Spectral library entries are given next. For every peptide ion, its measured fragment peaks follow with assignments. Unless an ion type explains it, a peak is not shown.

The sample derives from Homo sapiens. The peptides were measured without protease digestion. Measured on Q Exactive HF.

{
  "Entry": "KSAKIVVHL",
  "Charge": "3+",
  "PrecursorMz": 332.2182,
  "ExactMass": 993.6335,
  "x": [84.081, 86.097, 269.161, 72.081, 467.297, 368.228, 132.102],
  "intensity": [100, 79, 28, 12, 9, 8, 8],
  "label": ["K-NH3 immonium", "L/I immonium", "y2+", "V immonium", "y4+", "y3+", "y1+"]
}
P(correct): 90%
Other candidates: KSILGKVHL, 5%